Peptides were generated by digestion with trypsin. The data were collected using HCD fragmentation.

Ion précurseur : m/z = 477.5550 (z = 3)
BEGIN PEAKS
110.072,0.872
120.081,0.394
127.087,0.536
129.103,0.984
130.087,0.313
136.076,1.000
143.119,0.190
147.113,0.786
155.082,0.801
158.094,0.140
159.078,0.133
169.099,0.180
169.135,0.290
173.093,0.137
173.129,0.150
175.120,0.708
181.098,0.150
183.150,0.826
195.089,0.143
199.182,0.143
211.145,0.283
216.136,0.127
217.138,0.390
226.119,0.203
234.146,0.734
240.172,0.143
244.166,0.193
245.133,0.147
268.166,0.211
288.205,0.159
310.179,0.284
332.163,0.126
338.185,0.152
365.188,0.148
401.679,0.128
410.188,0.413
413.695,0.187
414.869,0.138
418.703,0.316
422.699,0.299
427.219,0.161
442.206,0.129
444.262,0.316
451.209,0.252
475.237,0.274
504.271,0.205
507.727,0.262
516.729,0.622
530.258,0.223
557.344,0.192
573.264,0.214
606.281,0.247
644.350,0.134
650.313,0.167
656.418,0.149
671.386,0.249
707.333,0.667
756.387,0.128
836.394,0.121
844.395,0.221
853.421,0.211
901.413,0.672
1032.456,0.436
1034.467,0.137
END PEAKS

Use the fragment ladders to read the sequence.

Charge 3+ and m/z 477.5550 put the neutral mass of the precursor at 1429.643 Da.

For the y series, read from the C-terminus and start from water plus a proton (19.018):
y1 175.120: +156.102 = R
y2 338.185: +163.065 = Y
y3 475.237: +137.052 = H
y4 606.281: +131.044 = M
y5 707.333: +101.052 = T
y6 844.395: +137.062 = H
y7 901.413: +57.018 = G
y8 1032.456: +131.043 = M
The whole peptide (MH+) lies 398.19 above the last y ion, matching residues not identified by this step

So far the sequence reads (398.19 Da)MGHTMHYR, with masses in place of the unread parts.

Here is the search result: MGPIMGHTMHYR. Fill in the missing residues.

- MGPI: calculated 398.199, observed 398.19
Its calculated mass is 1429.642 Da, and the precursor gives 1429.643.

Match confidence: 99%
Explained peaks: [(175.120, "y1"), (338.185, "y2"), (475.237, "y3"), (606.281, "y4"), (707.333, "y5"), (844.395, "y6"), (422.699, "y6++"), (901.413, "y7"), (451.209, "y7++"), (1032.456, "y8"), (516.729, "y8++"), (573.264, "y9++"), (414.869, "y10+++"), (650.313, "y11++"), (158.094, "y1-NH3"), (413.695, "y6-H2O++"), (442.206, "y7-H2O++"), (507.727, "y8-H2O++"), (268.166, "int(GPI)"), (110.072, "immonium H"), (136.076, "immonium Y")]